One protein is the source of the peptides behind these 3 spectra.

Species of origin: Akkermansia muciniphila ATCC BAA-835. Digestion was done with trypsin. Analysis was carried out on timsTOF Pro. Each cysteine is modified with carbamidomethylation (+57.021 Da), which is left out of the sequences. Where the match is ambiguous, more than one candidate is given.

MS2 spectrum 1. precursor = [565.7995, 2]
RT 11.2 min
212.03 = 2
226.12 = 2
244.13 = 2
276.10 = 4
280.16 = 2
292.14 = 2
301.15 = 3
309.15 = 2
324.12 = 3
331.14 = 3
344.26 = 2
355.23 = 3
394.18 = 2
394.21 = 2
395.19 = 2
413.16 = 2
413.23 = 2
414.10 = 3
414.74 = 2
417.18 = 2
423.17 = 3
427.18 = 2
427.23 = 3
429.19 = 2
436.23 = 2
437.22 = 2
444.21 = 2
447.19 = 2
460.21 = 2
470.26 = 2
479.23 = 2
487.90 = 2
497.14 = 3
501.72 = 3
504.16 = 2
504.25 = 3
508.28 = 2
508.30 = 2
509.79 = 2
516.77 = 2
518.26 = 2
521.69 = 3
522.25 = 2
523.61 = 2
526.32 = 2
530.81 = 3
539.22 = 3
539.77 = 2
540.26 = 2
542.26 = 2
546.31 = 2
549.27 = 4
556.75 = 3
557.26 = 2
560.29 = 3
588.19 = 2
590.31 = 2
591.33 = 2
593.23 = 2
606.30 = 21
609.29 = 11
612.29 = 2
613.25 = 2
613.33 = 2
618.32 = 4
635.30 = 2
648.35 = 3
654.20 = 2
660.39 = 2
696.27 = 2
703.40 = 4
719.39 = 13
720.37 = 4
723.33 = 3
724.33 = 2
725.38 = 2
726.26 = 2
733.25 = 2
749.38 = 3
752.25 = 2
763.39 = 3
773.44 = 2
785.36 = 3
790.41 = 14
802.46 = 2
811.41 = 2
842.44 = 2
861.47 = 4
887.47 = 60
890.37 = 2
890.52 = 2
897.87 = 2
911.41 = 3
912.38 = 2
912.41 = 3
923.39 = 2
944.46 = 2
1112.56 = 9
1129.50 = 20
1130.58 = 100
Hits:
1. DKPALGPNYR (confidence 0.99)
Explained peaks: b_2-H2O at 226.12 | b_2 at 244.13 | b_4-H2O at 394.21 | b_4-NH3 at 395.19 | b_5-NH3 at 508.28 | y_9^2+ at 508.30 | y_4 at 549.27 | y_5 at 606.30 | y_6 at 719.39 | y_7 at 790.41 | y_8 at 887.47

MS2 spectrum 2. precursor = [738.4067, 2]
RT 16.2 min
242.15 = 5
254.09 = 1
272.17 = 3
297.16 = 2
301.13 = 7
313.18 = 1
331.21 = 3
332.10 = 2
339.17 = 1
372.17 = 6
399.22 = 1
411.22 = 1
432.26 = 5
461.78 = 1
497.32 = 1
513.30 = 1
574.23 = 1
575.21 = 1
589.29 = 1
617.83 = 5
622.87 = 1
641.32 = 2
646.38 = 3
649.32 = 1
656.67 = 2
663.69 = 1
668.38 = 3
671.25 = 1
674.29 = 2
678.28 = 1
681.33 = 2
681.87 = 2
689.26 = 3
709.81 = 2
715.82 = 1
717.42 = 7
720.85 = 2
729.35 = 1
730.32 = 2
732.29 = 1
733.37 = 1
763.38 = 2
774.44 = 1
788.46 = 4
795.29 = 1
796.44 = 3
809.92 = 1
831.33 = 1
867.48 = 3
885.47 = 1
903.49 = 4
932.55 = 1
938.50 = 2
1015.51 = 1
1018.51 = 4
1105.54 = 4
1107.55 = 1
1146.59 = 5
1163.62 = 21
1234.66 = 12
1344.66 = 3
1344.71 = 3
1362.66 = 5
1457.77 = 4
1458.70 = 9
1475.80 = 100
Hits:
1. LQAPQAAQGNPKPR (confidence 0.99)
Explained peaks: b_2 at 242.15 | y_2 at 272.17 | internal QAP at 297.16 | b_3 at 313.18 | y_4 at 497.32 | y_12^2+ at 617.83 | y_6 at 668.38 | y_13^2+ at 681.87 | y_7 at 796.44 | y_8 at 867.48 | y_9 at 938.50 | y_11-NH3 at 1146.59 | y_11 at 1163.62 | y_12 at 1234.66 | prec at 1475.80

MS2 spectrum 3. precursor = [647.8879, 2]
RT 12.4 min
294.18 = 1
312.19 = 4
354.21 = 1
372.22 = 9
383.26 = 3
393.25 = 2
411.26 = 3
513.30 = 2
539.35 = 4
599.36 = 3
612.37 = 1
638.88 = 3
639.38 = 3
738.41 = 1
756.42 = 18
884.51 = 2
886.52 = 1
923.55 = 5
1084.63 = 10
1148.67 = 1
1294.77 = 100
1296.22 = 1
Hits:
1. PLTVKPSSLPQK (confidence 0.99)
Explained peaks: b_3-H2O at 294.18 | b_3 at 312.19 | y_3-H2O at 354.21 | y_3 at 372.22 | a_4 at 383.26 | b_4-H2O at 393.25 | b_4 at 411.26 | b_5 at 539.35 | y_11^2+ at 599.36 | prec-H2O^2+ at 638.88 | prec-H2O^2+ isotope at 639.38 | y_7-H2O at 738.41 | y_7 at 756.42 | y_8 at 884.51 | b_9 at 923.55 | y_10 at 1084.63 | b_11 at 1148.67 | prec at 1294.77

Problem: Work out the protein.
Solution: Beta-hexosaminidase Amuc_2136 (Amuc_2136, B2UPR7).

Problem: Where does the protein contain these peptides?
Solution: LQAPQAAQGNPKPR (99-112), PLTVKPSSLPQK (604-615), DKPALGPNYR (617-626).

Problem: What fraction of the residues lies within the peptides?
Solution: 36 of its 756 residues (5%).